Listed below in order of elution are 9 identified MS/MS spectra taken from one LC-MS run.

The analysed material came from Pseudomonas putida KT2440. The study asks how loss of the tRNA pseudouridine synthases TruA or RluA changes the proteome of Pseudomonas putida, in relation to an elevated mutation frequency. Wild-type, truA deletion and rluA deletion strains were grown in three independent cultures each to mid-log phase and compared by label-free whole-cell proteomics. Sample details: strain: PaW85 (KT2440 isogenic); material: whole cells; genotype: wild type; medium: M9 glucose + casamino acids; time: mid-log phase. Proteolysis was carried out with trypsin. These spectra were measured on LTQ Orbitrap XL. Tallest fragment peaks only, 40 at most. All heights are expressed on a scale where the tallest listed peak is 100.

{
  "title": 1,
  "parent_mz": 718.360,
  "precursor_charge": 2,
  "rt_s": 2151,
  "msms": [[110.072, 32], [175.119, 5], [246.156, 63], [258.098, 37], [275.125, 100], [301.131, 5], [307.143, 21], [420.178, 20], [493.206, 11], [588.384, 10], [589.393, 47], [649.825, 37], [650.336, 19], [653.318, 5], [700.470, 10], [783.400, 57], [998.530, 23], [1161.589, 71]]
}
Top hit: HHYSKPPLDDAR
Reliability: 0.99
Peak identities: 110.072 = H immonium, 175.119 = y1, 246.156 = y2, 275.125 = b2, 301.131 = int. HY, 420.178 = b3-H2O, 649.825 = y11^2+, 653.318 = b5, 783.400 = y7, 998.530 = y9, 1161.589 = y10

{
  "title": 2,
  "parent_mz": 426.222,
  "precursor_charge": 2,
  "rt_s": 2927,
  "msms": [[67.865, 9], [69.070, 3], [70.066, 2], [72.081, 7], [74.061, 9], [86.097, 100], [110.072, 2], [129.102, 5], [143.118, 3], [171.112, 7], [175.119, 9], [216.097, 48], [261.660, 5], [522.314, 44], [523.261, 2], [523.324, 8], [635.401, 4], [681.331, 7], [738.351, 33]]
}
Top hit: IGGTFNSR
Reliability: 0.98
Peak identities: 74.061 = T immonium, 86.097 = L/I immonium, 143.118 = a2, 171.112 = b2, 175.119 = y1, 216.097 = int. GGT, 523.261 = y4, 681.331 = y6, 738.351 = y7

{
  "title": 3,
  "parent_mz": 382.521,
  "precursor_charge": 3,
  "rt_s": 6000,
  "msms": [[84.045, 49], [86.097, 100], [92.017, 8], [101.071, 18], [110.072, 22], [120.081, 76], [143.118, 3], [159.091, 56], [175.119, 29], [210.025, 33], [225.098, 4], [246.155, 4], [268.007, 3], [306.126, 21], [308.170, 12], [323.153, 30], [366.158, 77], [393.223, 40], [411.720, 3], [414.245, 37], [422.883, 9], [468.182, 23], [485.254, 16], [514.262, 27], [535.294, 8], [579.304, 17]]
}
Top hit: SHDQVWFAR
Reliability: 0.99
Peak identities: 84.045 = Q-NH3 immonium, 101.071 = Q immonium, 110.072 = H immonium, 120.081 = F immonium, 159.091 = W immonium, 175.119 = y1, 225.098 = b2, 246.155 = y2, 393.223 = y3, 468.182 = b4, 579.304 = y4

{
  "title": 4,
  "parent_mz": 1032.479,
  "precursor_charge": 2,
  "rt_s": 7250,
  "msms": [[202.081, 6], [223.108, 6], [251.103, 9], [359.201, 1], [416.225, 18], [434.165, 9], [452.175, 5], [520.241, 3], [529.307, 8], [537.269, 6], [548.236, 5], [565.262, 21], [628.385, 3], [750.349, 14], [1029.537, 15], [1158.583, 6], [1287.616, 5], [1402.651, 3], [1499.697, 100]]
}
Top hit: SYSNLPDEEGGSAEVLGPSR
Reliability: 0.99
Peak identities: 202.081 = int. SN, 223.108 = a2, 251.103 = b2, 359.201 = y3, 416.225 = y4, 434.165 = b4-H2O, 452.175 = b4, 529.307 = y5, 537.269 = a5, 548.236 = b5-NH3, 565.262 = b5, 628.385 = y6, 750.349 = y15^2+, 1029.537 = y11, 1158.583 = y12, 1287.616 = y13, 1402.651 = y14, 1499.697 = y15

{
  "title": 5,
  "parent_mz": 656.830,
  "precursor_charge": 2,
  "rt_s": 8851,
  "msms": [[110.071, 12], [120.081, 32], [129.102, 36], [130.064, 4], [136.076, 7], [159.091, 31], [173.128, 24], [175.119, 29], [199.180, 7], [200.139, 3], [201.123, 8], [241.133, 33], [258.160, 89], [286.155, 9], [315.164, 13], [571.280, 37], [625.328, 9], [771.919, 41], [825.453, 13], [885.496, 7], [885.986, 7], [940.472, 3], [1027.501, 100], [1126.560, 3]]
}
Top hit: WVSDSLSTYVR
Reliability: 0.99
Peak identities: 136.076 = Y immonium, 159.091 = W immonium, 173.128 = int. SL-CO, 175.119 = y1, 201.123 = int. SL, 258.160 = a2, 286.155 = b2, 625.328 = y5, 825.453 = y7, 940.472 = y8, 1027.501 = y9, 1126.560 = y10

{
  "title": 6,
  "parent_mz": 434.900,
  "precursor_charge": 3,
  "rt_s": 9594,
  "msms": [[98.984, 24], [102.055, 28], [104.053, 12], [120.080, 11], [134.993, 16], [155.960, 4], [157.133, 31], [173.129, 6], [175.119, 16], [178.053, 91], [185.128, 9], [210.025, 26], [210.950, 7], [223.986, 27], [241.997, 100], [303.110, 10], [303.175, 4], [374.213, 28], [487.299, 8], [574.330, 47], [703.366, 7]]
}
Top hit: ALMGNLESLAQR
Reliability: 0.99
Peak identities: 102.055 = E immonium, 104.053 = M immonium, 157.133 = a2, 175.119 = y1, 185.128 = b2, 303.110 = int. MGN, 303.175 = y2, 374.213 = y3, 487.299 = y4, 574.330 = y5, 703.366 = y6

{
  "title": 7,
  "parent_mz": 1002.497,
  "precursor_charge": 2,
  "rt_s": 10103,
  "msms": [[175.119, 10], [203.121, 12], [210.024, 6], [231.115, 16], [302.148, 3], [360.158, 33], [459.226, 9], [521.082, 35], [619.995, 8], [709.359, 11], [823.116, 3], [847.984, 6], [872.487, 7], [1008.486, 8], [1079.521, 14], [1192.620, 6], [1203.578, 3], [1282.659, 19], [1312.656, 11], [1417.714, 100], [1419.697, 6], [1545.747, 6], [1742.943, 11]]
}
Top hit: VMEVQPGAIASQFASNAQR
Reliability: 0.90
Peak identities: 175.119 = y1, 203.121 = a2, 231.115 = b2, 360.158 = b3, 459.226 = b4, 709.359 = y14^2+, 1008.486 = y9, 1079.521 = y10, 1417.714 = y14

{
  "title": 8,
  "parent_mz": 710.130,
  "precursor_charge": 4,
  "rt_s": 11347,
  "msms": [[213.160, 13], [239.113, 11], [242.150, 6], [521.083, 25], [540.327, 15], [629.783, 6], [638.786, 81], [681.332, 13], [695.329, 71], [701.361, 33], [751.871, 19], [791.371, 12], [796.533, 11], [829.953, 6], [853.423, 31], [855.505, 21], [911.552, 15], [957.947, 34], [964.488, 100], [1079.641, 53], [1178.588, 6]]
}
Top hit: HTAADVAWHTDAILQQPADGGPLVLIK
Reliability: 0.90
Peak identities: 213.160 = int. LV, 239.113 = b2, 242.150 = int. LQ, 540.327 = y11^2+, 629.783 = b12-H2O^2+, 638.786 = b12^2+, 681.332 = b19^3+, 695.329 = b13^2+, 751.871 = b14^2+, 796.533 = y8, 911.552 = y9, 1079.641 = y11

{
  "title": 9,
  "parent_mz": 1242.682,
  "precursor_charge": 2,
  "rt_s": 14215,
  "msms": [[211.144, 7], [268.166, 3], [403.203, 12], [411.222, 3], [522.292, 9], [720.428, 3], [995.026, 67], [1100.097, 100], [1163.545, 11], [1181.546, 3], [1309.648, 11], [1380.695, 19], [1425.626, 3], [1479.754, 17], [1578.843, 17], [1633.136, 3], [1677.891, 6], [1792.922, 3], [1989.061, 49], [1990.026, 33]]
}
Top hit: VSVPLPVDVVVAKEFAESAEATVK
Reliability: 0.90
Peak identities: 211.144 = int. PL, 268.166 = b3-H2O, 411.222 = int. PVDV, 522.292 = int. PLPVD, 995.026 = y19^2+, 1100.097 = y21^2+, 1163.545 = y11-H2O, 1181.546 = y11, 1309.648 = y12, 1380.695 = y13, 1479.754 = y14, 1578.843 = y15, 1677.891 = y16, 1792.922 = y17, 1989.061 = y19